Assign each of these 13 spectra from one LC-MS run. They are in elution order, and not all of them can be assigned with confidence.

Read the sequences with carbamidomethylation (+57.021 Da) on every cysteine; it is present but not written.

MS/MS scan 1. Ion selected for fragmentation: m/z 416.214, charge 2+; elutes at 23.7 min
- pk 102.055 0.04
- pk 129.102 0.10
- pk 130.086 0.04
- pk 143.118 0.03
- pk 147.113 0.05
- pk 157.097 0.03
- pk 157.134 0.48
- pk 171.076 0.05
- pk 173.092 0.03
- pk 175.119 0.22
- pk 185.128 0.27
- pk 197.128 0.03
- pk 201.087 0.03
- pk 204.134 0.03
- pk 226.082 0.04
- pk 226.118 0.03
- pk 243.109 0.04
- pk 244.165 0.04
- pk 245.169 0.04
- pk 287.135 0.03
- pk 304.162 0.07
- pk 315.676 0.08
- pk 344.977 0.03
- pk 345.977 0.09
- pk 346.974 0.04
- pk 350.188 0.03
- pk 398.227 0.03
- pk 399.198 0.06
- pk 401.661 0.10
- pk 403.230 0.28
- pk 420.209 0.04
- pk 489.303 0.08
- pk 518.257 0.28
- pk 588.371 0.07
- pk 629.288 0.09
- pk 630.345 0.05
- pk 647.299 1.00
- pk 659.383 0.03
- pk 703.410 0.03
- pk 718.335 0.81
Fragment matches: y1 +R (175.12), y2 +Q[Deamidated] (304.16), y3 +V (403.23), y4 +D (518.26), y5 +E (647.30), y6 +A (718.34), b2 +LA (185.13), y2-NH3 (287.14), y5-H2O (629.29), a2 (157.13), AE-CO internal (173.09), AE internal (201.09), imm E (102.06)
Proposed peptide: LAEDVQ[Deamidated]R
Chance of being right: 99%
Modifications: deamidation on Q6 | Share of listed intensity explained: 74% | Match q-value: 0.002 | Taxon: Homo sapiens

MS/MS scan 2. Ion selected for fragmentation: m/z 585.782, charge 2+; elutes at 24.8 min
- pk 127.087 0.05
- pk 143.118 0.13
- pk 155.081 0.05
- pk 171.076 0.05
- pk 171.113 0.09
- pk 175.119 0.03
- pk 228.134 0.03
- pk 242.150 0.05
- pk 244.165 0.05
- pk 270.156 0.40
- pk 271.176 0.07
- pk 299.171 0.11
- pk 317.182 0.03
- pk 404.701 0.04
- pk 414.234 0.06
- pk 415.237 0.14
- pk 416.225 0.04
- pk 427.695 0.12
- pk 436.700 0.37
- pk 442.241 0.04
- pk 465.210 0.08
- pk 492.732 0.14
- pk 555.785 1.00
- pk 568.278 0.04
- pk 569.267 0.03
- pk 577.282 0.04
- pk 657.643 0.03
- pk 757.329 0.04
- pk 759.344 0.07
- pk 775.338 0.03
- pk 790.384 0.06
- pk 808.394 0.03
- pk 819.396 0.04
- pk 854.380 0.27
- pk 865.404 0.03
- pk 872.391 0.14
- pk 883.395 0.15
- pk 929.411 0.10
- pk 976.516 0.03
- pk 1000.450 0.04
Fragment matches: y1 +R (175.12), y4 +P[Oxidation]GP (442.24), y7 +P[Oxidation]GM[Oxidation] (759.34), y8 +P[Oxidation] (872.39), y8++ (436.70), y9 +G (929.41), y9++ (465.21), y10 +A (1000.45), b2 +GL (171.11), b3 +A (242.15), b4 +G (299.17), y8-CH4SO (808.39), y8-CH4SO++ (404.70), a2 (143.12), a4 (271.18)
Proposed peptide: GLAGP[Oxidation]P[Oxidation]GM[Oxidation]P[Oxidation]GPR
Chance of being right: 65%

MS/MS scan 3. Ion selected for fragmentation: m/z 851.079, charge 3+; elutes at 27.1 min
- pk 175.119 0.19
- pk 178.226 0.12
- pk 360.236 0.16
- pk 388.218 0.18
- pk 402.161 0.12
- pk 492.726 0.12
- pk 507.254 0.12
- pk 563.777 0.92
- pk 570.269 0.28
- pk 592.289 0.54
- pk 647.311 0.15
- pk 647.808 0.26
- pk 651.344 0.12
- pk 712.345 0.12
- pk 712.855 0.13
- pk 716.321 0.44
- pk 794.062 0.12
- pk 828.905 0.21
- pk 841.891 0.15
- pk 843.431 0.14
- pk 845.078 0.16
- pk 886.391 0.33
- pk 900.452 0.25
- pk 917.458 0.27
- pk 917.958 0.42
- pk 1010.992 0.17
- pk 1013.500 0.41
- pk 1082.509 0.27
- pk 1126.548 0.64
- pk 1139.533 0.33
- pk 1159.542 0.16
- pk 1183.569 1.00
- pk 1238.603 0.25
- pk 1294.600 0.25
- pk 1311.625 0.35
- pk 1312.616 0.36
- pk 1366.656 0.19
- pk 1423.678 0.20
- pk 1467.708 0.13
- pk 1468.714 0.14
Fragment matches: y1 +R (175.12), y11-NH3 (1311.63), precursor-H2O+++ (845.08)
Proposed peptide: HDSSTAVAGSPRGHGQSRETTQER
Chance of being right: 30%

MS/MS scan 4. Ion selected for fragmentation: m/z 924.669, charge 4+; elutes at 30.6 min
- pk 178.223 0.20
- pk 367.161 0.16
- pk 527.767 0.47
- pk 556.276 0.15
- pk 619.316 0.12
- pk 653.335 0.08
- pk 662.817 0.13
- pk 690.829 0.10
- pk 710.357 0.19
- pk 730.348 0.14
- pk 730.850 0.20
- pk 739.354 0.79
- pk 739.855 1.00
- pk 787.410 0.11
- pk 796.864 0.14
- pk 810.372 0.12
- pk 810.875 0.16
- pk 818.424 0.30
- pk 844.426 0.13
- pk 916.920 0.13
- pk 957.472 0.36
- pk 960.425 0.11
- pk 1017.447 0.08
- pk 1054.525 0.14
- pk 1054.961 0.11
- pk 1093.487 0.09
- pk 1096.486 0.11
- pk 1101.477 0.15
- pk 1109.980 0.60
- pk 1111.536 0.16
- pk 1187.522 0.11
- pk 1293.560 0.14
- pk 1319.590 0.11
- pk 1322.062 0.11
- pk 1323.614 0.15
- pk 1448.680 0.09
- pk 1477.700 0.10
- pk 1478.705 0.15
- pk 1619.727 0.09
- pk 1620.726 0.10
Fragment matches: y6 (619.32), y8 +PA (787.41), y9 +G (844.43), y10 +P[Oxidation] (957.47), y11 +P (1054.53), y11++ (527.77), y12 +G (1111.54), y12++ (556.28), y14 +PD (1323.61), y15++ +G (690.83), y16 +P (1477.70), y16++ (739.35), y23++ (1096.49), b7 (653.34), b8 +G (710.36), b15 (1319.59), b18 +KGD (1619.73), b18++ (810.37), b22++ (1017.45), b24++ +GQ (1109.98), y16-H2O++ (730.35), b24-NH3++ (1101.48), PGPD internal (367.16), y16-H2O++ isotope (730.85), y16++ isotope (739.86), b18++ isotope (810.88), y16 isotope (1478.71), b18 isotope (1620.73)
Proposed peptide: VGDRGPAGPP[Oxidation]GGP[Oxidation]GDKGDP[Oxidation]GEDGQPGPDGPP[Oxidation]GPAGTTGQR
Chance of being right: 35%

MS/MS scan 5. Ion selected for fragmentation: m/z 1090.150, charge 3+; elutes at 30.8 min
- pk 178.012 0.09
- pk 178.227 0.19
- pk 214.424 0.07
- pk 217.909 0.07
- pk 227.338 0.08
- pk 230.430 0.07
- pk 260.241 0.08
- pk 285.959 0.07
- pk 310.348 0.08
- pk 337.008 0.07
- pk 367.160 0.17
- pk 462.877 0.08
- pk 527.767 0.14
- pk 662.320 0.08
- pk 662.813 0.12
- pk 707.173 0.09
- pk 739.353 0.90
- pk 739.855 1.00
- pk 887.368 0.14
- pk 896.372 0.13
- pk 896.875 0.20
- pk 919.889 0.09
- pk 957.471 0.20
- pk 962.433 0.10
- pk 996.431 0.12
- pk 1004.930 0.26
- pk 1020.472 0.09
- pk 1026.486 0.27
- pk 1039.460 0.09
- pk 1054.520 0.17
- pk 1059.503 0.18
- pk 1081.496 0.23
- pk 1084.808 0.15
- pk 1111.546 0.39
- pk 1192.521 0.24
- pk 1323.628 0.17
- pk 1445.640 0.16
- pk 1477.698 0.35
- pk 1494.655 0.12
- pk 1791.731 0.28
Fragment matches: y10 (957.47), y11 +P (1054.52), y11++ (527.77), y12 +G (1111.55), y14 +PD (1323.63), y14++ (662.32), y16 +PG (1477.70), y16++ (739.35), b12 (1020.47), b14 +GD (1192.52), b20 (1791.73), b20++ (896.37), b20-H2O++ (887.37), PGPD internal (367.16), y16++ isotope (739.86), b20++ isotope (896.88)
Proposed peptide: GPAGP[Oxidation]P[Oxidation]GGPGDKGDP[Oxidation]GEDGQPGPDGPP[Oxidation]GPAGTTGQR
Chance of being right: 10%
Alternatives: GPAGP[Oxidation]PGGP[Oxidation]GDKGDP[Oxidation]GEDGQPGPDGPP[Oxidation]GPAGTTGQR (10%); GP[Oxidation]AGPP[Oxidation]GGPGDKGDP[Oxidation]GEDGQPGPDGPP[Oxidation]GPAGTTGQR (10%); GP[Oxidation]AGPPGGP[Oxidation]GDKGDP[Oxidation]GEDGQPGPDGPP[Oxidation]GPAGTTGQR (10%)

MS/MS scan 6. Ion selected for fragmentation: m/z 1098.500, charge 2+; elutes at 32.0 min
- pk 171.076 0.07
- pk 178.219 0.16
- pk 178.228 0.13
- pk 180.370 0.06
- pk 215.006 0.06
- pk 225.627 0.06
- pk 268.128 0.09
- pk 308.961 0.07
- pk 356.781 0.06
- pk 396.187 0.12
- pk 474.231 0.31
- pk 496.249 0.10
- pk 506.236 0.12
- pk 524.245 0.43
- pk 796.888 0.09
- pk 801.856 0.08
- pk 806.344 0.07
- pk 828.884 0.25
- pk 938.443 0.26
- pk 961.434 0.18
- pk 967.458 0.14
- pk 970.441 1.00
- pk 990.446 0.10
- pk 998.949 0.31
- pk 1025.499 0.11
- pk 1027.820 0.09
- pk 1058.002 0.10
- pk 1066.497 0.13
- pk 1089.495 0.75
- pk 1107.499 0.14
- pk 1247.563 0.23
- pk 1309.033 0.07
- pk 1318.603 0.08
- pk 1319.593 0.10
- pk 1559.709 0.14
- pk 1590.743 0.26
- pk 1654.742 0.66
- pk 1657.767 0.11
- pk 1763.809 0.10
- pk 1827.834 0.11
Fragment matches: y4 (474.23), y7 +QGM[Oxidation] (806.34), y10 +P[Oxidation]GL (1089.50), y12 +GT (1247.56), y13 +A (1318.60), y16 +P[Oxidation]GA (1559.71), y20++ (970.44), y21++ +G (998.95), b7 (524.25), b14 (1107.50), y10-CH4SO (1025.50), y17-H2O (1654.74), y20-CH4SO++ (938.44), y20-H2O++ (961.43), y21-NH3++ (990.45), b7-H2O (506.24), a7 (496.25), precursor-CH4SO++ (1066.50), P[Oxidation]G internal (171.08), GPP[Oxidation] internal (268.13)
Proposed peptide: GAAGPP[Oxidation]GP[Oxidation]P[Oxidation]GAAGTP[Oxidation]GLQGM[Oxidation]P[Oxidation]GER
Chance of being right: 30%
Alternatives: GAAGP[Oxidation]P[Oxidation]GPP[Oxidation]GAAGTP[Oxidation]GLQGM[Oxidation]P[Oxidation]GER (10%)

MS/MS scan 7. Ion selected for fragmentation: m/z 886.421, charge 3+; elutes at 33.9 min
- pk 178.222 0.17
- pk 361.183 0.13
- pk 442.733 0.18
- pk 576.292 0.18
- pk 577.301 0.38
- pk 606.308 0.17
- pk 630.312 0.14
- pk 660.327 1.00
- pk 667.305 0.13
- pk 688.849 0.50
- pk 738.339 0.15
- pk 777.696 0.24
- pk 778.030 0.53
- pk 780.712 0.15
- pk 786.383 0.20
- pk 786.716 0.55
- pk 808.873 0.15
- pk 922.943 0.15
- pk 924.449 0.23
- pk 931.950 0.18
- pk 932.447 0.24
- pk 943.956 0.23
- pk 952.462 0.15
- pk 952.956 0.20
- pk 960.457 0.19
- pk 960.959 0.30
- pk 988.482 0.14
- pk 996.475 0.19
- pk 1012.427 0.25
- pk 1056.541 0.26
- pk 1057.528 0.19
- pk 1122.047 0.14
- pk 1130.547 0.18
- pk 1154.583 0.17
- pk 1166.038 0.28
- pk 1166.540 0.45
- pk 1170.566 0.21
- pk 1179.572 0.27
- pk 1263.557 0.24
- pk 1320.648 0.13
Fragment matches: y3 +GER (361.18), y10 (1056.54), y11++ +P (577.30), y20++ (931.95), y21++ +G (960.46), y25++ (1130.55), b8 (667.31), b9 +A (738.34), b16 (1263.56), y14-H2O++ (688.85), y20-H2O++ (922.94), y25-NH3++ (1122.05), y26-NH3++ (1170.57), y20++ isotope (932.45), y21++ isotope (960.96)
Proposed peptide: GEGGPP[Oxidation]GVAGPP[Oxidation]GGSGP[Oxidation]AGPP[Oxidation]GP[Oxidation]QGVKGER
Chance of being right: 20%
Alternatives: GEGGPP[Oxidation]GVAGP[Oxidation]P[Oxidation]GGSGPAGPP[Oxidation]GP[Oxidation]QGVKGER (15%)

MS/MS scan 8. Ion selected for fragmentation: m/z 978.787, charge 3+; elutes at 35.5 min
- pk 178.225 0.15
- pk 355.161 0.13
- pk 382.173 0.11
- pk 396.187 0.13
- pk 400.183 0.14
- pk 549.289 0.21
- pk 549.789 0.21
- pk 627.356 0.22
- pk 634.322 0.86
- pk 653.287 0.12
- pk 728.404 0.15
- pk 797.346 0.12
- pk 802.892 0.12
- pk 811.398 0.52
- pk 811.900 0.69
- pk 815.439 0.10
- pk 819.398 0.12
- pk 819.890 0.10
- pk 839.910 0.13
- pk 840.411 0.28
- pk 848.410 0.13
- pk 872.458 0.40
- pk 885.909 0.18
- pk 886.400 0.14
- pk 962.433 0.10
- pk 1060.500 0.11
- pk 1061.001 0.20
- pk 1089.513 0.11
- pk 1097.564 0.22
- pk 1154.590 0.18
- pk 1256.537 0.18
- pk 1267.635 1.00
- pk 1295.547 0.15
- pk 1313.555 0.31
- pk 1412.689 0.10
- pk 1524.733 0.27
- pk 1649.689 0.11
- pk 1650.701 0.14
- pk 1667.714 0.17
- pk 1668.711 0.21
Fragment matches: y6 (627.36), y7 +T (728.40), y8 +S (815.44), y9 +G (872.46), y11 +PQ (1097.56), y11++ (549.29), y12 +G (1154.59), y13 +P[Oxidation] (1267.64), y13++ (634.32), y16 +P[Oxidation]GS (1524.73), y17++ +P (811.40), y18++ +G (839.91), y23++ (1060.50), b5 (400.18), b15 (1256.54), b16 +G (1313.56), b20 (1667.71), y17-NH3++ (802.89), b5-H2O (382.17), b8-H2O (653.29), b10-H2O (797.35), b16-H2O (1295.55), b20-H2O (1649.69), PP[Oxidation]GS internal (355.16), P[Oxidation]GPQ internal (396.19), y11++ isotope (549.79), y17++ isotope (811.90), y23++ isotope (1061.00), b20-H2O isotope (1650.70), b20 isotope (1668.71)
Proposed peptide: GPTGSP[Oxidation]GTSGP[Oxidation]P[Oxidation]GSAGPP[Oxidation]GSP[Oxidation]GPQGSTGPQGIR
Chance of being right: 35%

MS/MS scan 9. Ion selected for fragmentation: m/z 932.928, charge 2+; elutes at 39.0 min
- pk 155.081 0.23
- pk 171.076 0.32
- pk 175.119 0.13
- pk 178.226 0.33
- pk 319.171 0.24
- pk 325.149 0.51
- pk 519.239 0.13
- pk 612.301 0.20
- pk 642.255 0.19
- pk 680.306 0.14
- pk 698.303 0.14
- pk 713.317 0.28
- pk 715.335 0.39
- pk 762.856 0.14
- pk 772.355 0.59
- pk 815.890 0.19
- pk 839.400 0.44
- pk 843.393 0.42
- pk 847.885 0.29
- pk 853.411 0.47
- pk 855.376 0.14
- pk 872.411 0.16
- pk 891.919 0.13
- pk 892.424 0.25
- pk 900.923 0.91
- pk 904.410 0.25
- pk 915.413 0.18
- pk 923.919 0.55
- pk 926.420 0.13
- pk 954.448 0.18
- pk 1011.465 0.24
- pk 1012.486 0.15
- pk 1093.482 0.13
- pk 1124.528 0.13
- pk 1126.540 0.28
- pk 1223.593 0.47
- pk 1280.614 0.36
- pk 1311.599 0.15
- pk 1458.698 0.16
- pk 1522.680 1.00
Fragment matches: y1 +R (175.12), y3 +SG (319.17), y7 (715.34), y8 +G (772.36), y9 +A (843.39), y12 +P[Oxidation]GL (1126.54), y13 +P (1223.59), y13++ (612.30), y14 +G (1280.61), y16++ +PM[Oxidation] (762.86), y18++ +P[Oxidation]G (847.89), y19++ +P[Oxidation] (904.41), b2 +GP[Oxidation] (171.08), b7 (642.26), b12 (1093.48), y7-NH3 (698.30), y18-CH4SO++ (815.89), y19-CH4SO++ (872.41), precursor-CH4SO++ (900.92), precursor-H2O++ (923.92), GP internal (155.08), GPP[Oxidation]G internal (325.15)
Proposed peptide: GP[Oxidation]P[Oxidation]GPM[Oxidation]GPP[Oxidation]GLAGPP[Oxidation]GESGR
Chance of being right: 45%
Alternatives: GP[Oxidation]P[Oxidation]GP[Oxidation]MGPP[Oxidation]GLAGPP[Oxidation]GESGR (20%)

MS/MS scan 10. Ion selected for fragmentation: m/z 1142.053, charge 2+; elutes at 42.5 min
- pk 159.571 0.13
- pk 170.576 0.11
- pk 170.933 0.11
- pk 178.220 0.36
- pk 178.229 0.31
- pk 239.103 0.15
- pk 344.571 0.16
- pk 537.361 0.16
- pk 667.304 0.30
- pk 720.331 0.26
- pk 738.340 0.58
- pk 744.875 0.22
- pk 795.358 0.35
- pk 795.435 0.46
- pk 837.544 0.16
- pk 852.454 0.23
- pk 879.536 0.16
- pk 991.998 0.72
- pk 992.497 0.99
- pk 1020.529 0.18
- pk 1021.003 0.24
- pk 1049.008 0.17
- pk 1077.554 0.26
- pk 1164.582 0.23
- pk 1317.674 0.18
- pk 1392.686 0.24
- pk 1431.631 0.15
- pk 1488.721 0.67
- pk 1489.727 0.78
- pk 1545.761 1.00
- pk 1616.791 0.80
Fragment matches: y8 (795.44), y9 +G (852.45), y11 +PA (1020.53), y12 +G (1077.55), y13 +S (1164.58), y17 (1488.72), y17++ (744.88), y18 +G (1545.76), y19 +A (1616.79), y23++ (992.00), y25++ +GG (1049.01), b8 (667.30), b9 +A (738.34), b10 +G (795.36), b18 (1431.63), b9-H2O (720.33), y23++ isotope (992.50), y17 isotope (1489.73)
Proposed peptide: GEGGPP[Oxidation]GVAGPP[Oxidation]GGSGPAGPP[Oxidation]GPQGVK
Chance of being right: 30%

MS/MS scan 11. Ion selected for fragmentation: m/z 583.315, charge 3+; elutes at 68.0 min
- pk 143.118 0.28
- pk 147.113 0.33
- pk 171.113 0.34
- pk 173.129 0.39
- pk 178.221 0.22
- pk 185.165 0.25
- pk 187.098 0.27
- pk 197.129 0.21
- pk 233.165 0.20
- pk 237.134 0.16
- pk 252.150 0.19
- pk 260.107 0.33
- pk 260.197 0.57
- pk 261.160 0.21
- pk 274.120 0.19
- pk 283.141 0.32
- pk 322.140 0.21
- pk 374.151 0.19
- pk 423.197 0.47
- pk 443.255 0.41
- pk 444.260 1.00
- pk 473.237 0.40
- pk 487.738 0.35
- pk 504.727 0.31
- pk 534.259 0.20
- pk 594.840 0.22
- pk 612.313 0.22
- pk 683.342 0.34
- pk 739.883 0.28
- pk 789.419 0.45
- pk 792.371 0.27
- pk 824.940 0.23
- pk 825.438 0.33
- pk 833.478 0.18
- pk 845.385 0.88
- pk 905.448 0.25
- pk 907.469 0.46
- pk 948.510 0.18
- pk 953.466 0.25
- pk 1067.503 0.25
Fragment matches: y1 +K (147.11), y7 (833.48), y8 +N[Deamidated] (948.51), y11++ +CKE (683.34), y12++ +L (739.88), y13++ +V (789.42), y14++ +A (824.94), b2 +VA (171.11), a2 (143.12), y14++ isotope (825.44)
Proposed peptide: VAVLCKEN[Deamidated]YLLPEAK
Chance of being right: 98%
Modifications: deamidation on N8 | Share of listed intensity explained: 23% | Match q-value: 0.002 | Taxon: Homo sapiens

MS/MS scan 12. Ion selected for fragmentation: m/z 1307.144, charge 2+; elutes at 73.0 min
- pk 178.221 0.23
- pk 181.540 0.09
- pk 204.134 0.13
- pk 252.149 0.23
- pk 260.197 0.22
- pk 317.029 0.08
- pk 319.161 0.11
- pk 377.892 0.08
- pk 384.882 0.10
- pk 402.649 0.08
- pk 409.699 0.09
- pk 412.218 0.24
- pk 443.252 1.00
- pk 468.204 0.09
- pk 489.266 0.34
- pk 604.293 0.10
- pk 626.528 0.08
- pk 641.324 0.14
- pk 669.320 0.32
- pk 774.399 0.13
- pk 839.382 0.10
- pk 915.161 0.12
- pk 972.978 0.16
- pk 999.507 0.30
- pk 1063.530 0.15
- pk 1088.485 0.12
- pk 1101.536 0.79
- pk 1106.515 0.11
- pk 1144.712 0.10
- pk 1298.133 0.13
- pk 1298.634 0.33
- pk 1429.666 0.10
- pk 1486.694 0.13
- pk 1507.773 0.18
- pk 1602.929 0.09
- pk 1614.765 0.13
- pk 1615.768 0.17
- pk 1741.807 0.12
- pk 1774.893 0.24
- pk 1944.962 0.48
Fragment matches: y2 +GK (204.13), y3 +D (319.16), y5 +GL (489.27), y6 +D (604.29), y8 +GL (774.40), y11 +GPA (999.51), y16 (1507.77), y19 +PP[Oxidation]G (1774.89), y21 +P[Oxidation]G (1944.96), y21++ (972.98), y24++ +P[Oxidation]GS (1101.54), b5 (412.22), b8 +P[Oxidation]GS (669.32), b10 +P[Oxidation]G (839.38), b13 +PP[Oxidation]G (1106.52), b18 (1614.77), a8 (641.32), precursor-H2O++ (1298.13), precursor-NH3++ (1298.63), b18 isotope (1615.77)
Proposed peptide: GPSGLP[Oxidation]GSP[Oxidation]GPP[Oxidation]GPP[Oxidation]GIQGPAGLDGLDGK
Chance of being right: 35%

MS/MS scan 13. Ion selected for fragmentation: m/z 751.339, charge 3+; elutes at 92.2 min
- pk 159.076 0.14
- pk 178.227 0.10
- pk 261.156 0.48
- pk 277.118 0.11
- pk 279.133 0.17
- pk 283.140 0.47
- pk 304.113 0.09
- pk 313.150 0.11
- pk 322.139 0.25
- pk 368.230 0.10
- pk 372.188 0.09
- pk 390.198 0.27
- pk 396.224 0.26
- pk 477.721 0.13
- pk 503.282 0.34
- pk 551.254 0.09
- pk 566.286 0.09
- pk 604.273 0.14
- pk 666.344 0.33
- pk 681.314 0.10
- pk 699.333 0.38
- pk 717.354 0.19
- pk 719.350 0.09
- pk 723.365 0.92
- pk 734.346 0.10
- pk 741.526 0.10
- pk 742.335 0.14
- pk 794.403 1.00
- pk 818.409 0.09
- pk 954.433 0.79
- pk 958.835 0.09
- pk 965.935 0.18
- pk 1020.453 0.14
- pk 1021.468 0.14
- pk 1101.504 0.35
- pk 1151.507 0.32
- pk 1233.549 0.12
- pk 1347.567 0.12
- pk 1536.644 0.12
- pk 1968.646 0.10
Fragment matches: y3 +GGK (261.16), y4 +E (390.20), y5 +L (503.28), y6 +Y (666.34), y7 +G (723.37), y8 +A (794.40), y9 +C (954.43), y9++ (477.72), y10 +F (1101.50), y10++ (551.25), y12 +N[Deamidated]M (1347.57), y18++ (965.94), b2 +SA (159.08), b3 +Y (322.14), b6 +PGQ (604.27), b7 +I (717.35), b8 +T (818.41), b10 +SN[Deamidated] (1020.45), b11 +M (1151.51), y4-H2O (372.19), PGQ internal (283.14), TSN[Deamidated] internal (304.11), PGQI internal (396.22)
Proposed peptide: SAYPGQITSN[Deamidated]MFCAGYLEGGK
Chance of being right: 99%
Modifications: deamidation on N10 | Share of listed intensity explained: 77% | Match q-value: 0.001 | Taxon: Bos taurus

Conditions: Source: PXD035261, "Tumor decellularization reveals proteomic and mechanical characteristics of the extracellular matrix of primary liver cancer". Sample source (organism): Homo sapiens. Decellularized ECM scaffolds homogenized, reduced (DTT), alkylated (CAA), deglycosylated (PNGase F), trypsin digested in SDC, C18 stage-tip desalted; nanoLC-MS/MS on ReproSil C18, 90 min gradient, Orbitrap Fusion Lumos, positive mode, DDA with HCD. Protease used: trypsin. The fragmentation method was HCD, and the measurements were made on Orbitrap Fusion Lumos.